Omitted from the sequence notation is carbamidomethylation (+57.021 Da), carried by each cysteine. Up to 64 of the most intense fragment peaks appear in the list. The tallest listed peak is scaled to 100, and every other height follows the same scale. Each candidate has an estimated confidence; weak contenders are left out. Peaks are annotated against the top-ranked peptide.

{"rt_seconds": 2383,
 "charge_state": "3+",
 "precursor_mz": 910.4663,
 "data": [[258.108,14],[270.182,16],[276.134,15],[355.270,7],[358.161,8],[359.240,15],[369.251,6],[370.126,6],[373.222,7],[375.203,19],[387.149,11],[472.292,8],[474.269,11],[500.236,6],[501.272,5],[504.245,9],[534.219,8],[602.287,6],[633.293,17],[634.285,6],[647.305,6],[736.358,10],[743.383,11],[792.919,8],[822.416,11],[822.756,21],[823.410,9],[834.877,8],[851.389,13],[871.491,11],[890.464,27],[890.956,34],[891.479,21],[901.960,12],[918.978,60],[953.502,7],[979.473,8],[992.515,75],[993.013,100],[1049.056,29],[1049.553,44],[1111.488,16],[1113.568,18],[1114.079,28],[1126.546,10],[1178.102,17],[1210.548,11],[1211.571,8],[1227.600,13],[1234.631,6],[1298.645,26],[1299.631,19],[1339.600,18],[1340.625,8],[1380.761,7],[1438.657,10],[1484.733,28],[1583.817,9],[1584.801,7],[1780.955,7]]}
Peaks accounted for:
ion	m/z
y3	359.240
y4	474.269
y6	736.358
y7	851.389
y8	979.473
y9	1126.546
y10	1227.600
y11	1298.645
y13	1484.733
y14	1583.817
y16++	890.464
y17++	918.978
y18++	992.515
y19++	1049.056
y20++	1113.568
y21++	1178.102
b3	375.203
b4	504.245
b5	633.293
internal QE	258.108
internal FQ	276.134
internal QEE	387.149
internal QEEI	500.236
internal FQEE	534.219
y18++ M+1	993.013
y19++ M+1	1049.553
y20++ M+1	1114.079
ID: VFQEEIFGPVVSVATFKDFDDAIR (almost certain)
Mods: none
Theoretical neutral mass: 2728.3748 Da
Matched intensity: 65%
Cleavages seen: 16 of 23
Precursor neutral mass: 2728.377 Da
Stretches of unproven order: V1-Q3, P9-V10, S12-V13, F19-D20, A22-R24

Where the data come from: The specimen is from Myxococcus xanthus. The sample: material: cells; treatment: biotin 100 µM and cephalexin 35 µg/ml; time: 4 h; medium: 1% CTT liquid medium; extract: streptavidin enrichment of biotinylated proteins, on-bead tryptic digest. Peptides were produced with trypsin as the protease. Instrument and fragmentation method: Orbitrap Exploris 480, HCD.